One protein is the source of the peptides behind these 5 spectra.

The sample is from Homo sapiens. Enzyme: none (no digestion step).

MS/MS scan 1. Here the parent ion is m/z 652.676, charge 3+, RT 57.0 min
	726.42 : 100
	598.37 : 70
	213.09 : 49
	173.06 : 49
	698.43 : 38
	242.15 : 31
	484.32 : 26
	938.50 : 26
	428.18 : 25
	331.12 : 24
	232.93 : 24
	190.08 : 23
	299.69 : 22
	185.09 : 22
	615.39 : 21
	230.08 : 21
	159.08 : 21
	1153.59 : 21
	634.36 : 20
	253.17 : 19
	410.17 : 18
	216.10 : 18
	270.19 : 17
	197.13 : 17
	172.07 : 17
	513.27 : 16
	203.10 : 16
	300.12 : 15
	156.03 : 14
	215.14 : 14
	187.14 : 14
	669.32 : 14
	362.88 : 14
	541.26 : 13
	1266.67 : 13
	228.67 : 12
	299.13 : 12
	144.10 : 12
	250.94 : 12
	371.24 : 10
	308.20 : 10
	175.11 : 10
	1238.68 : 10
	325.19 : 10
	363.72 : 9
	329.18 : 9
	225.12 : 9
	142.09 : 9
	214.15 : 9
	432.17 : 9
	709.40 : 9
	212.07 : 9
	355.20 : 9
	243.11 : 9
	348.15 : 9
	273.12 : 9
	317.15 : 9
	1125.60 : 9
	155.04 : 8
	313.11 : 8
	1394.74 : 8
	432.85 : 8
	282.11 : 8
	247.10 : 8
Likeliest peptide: LRTLNQPDSQLQLTTGNG (0.99)
Fragment assignments:
m/z 190.08: y2
m/z 247.10: y3
m/z 348.15: y4
m/z 270.19: b2
m/z 371.24: b3
m/z 484.32: b4
m/z 598.37: b5
m/z 299.69: b5^2
m/z 726.42: b6
m/z 363.72: b6^2
m/z 938.50: b8
m/z 513.27: b9^2
m/z 1153.59: b10
m/z 1266.67: b11
m/z 1394.74: b12
m/z 172.07: y2-18
m/z 173.06: y2-17
m/z 230.08: y3-17
m/z 331.12: y4-17
m/z 432.17: y5-17
m/z 253.17: b2-17
m/z 709.40: b6-17
m/z 355.20: b6-17^2
m/z 698.43: a6
m/z 1125.60: a10
m/z 1238.68: a11
m/z 159.08: internal TG
m/z 175.11: internal TT-28
m/z 185.09: internal PD-28
m/z 187.14: internal TL-28
m/z 197.13: internal TL-18
m/z 203.10: internal TT
m/z 213.09: internal PD
m/z 214.15: internal QL-28
m/z 215.14: internal TL
m/z 216.10: internal SQ
m/z 242.15: internal QL
m/z 243.11: internal NQ
m/z 273.12: internal TGN
m/z 282.11: internal PDS-18
m/z 300.12: internal PDS
m/z 329.18: internal TLN
m/z 428.18: internal QPDS
m/z 541.26: internal PDSQL
m/z 669.32: internal PDSQLQ

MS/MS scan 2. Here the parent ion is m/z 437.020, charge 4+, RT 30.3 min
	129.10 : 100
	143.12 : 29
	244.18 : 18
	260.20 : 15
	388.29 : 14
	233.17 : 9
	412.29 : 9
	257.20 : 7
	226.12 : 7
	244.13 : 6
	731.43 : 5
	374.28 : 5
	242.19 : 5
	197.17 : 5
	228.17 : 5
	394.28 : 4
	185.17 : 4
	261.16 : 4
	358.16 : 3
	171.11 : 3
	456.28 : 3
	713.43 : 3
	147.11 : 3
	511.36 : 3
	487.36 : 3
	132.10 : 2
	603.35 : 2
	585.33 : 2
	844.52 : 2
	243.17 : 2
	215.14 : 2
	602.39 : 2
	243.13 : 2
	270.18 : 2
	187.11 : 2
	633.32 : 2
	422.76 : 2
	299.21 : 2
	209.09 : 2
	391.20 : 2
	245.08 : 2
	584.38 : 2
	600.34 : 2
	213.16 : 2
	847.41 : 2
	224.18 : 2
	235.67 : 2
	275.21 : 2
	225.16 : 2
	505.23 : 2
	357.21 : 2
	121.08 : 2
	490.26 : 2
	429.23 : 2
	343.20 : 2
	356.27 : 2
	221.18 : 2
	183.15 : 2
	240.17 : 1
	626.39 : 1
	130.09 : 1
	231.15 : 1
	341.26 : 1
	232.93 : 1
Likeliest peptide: GLKLVDKFLEDVKKL (0.99)
Fragment assignments:
m/z 132.10: y1
m/z 260.20: y2
m/z 388.29: y3
m/z 487.36: y4
m/z 244.18: y4^2
m/z 602.39: y5
m/z 731.43: y6
m/z 844.52: y7
m/z 422.76: y7^2
m/z 171.11: b2
m/z 299.21: b3
m/z 412.29: b4
m/z 511.36: b5
m/z 626.39: b6
m/z 242.19: y2-18
m/z 243.17: y2-17
m/z 235.67: y4-17^2
m/z 584.38: y5-18
m/z 713.43: y6-18
m/z 357.21: y6-18^2
m/z 394.28: b4-18
m/z 143.12: a2
m/z 341.26: internal KLV
m/z 343.20: internal VDK
m/z 356.27: internal VKK
m/z 358.16: internal LED
m/z 391.20: internal DKF
m/z 456.28: internal KLVD
m/z 490.26: internal VDKF
m/z 505.23: internal FLED

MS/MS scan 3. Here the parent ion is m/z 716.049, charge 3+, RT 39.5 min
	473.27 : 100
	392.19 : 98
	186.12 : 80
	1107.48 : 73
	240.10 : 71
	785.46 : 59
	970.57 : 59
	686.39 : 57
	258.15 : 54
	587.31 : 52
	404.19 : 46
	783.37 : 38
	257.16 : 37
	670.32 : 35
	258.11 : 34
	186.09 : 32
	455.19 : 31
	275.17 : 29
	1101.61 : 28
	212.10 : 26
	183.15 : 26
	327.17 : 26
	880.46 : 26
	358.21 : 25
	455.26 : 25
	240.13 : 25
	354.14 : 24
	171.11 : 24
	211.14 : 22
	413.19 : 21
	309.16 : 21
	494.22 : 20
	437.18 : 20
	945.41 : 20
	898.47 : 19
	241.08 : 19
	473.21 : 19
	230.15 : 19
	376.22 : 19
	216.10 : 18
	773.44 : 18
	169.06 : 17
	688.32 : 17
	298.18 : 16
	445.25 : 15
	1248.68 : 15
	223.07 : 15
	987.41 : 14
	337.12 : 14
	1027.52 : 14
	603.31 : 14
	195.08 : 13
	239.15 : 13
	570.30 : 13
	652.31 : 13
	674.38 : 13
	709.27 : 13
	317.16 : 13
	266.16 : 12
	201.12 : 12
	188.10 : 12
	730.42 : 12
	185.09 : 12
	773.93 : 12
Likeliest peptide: EQNTKSPLFMGKVVNPTQK (0.99)
Fragment assignments:
m/z 275.17: y2
m/z 376.22: y3
m/z 473.27: y4
m/z 587.31: y5
m/z 686.39: y6
m/z 785.46: y7
m/z 970.57: y9
m/z 1101.61: y10
m/z 1248.68: y11
m/z 773.44: y14^2
m/z 258.11: b2
m/z 688.32: b6
m/z 898.47: b8
m/z 257.16: y2-18
m/z 258.15: y2-17
m/z 358.21: y3-18
m/z 455.26: y4-18
m/z 240.10: b2-18
m/z 241.08: b2-17
m/z 354.14: b3-18
m/z 455.19: b4-18
m/z 670.32: b6-18
m/z 880.46: b8-18
m/z 1027.52: b9-18
m/z 183.15: internal PL-28
m/z 185.09: internal SP
m/z 186.12: internal GK
m/z 188.10: internal NT-28
m/z 211.14: internal PL
m/z 212.10: internal NP
m/z 216.10: internal NT
m/z 230.15: internal TK
m/z 298.18: internal SPL
m/z 309.16: internal PTQ-18
m/z 317.16: internal MGK
m/z 327.17: internal PTQ
m/z 445.25: internal SPLF

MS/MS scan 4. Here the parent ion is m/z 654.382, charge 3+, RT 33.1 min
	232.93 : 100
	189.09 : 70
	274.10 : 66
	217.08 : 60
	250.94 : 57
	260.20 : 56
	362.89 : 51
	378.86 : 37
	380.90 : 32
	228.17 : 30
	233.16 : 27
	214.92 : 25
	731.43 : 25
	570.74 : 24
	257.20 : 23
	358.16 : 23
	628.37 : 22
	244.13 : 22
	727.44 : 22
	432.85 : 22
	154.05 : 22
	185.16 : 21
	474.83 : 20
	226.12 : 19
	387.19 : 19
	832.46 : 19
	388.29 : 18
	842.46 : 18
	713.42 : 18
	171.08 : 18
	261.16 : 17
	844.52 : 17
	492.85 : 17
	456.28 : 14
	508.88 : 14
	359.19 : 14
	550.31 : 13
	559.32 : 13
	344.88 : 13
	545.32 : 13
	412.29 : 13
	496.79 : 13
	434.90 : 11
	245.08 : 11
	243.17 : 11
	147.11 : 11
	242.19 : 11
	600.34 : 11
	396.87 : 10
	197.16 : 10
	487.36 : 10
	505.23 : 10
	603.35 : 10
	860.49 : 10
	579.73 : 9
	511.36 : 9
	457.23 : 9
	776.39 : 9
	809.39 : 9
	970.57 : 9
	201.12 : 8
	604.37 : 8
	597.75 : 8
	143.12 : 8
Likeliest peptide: SEGLKLVDKFLEDVKKL (0.99)
Fragment assignments:
m/z 260.20: y2
m/z 388.29: y3
m/z 487.36: y4
m/z 731.43: y6
m/z 844.52: y7
m/z 217.08: b2
m/z 274.10: b3
m/z 387.19: b4
m/z 628.37: b6
m/z 727.44: b7
m/z 842.46: b8
m/z 970.57: b9
m/z 559.32: b10^2
m/z 242.19: y2-18
m/z 243.17: y2-17
m/z 713.42: y6-18
m/z 550.31: b10-18^2
m/z 189.09: a2
m/z 359.19: a4
m/z 358.16: internal LED
m/z 412.29: internal GLKL
m/z 456.28: internal KLVD
m/z 457.23: internal LEDV
m/z 505.23: internal FLED

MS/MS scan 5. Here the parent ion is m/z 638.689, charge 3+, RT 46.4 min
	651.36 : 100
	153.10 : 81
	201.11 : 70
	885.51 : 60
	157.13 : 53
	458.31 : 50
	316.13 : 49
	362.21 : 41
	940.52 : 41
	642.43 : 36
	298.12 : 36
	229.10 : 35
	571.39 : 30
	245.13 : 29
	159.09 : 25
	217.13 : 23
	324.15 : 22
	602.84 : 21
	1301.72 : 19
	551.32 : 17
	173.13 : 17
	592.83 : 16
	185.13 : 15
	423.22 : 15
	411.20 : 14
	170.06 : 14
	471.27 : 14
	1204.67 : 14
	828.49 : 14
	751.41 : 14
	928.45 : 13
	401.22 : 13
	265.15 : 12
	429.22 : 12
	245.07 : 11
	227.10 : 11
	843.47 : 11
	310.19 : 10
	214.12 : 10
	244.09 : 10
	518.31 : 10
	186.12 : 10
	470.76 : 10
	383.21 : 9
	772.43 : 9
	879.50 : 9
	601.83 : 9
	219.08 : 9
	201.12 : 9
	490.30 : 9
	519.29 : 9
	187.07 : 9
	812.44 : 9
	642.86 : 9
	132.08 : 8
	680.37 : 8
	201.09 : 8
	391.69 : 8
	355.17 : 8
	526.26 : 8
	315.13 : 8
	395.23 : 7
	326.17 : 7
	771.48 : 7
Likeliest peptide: AIPMSIPPEVKFNKPFV (0.99)
Fragment assignments:
m/z 265.15: y2
m/z 362.21: y3
m/z 490.30: y4
m/z 751.41: y6
m/z 879.50: y7
m/z 1204.67: y10
m/z 602.84: y10^2
m/z 1301.72: y11
m/z 651.36: y11^2
m/z 185.13: b2
m/z 642.86: y11-17^2
m/z 157.13: a2
m/z 298.12: internal PMS-18
m/z 316.13: internal PMS
m/z 324.15: internal PPE
m/z 326.17: internal PEV
m/z 395.23: internal SIPP
m/z 423.22: internal PPEV
m/z 429.22: internal IPMS
m/z 518.31: internal KFNK
m/z 551.32: internal PPEVK
Likely co-fragmented peptide: WGKVNVDEVGGEALGRLL (3+, m/z 638.01): y4 458.31, b4 471.27, y5 571.39, y6 642.43, y8 828.49, y9 885.51, b8 928.45

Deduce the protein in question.
Alpha-1-antitrypsin (SERPINA1, P01009).

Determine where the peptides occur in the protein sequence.
LRTLNQPDSQLQLTTGNG (124-141), SEGLKLVDKFLEDVKKL (145-161), GLKLVDKFLEDVKKL (147-161), AIPMSIPPEVKFNKPFV (379-395), EQNTKSPLFMGKVVNPTQK (400-418).

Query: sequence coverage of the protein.
71 of 418 amino acid residues (17%).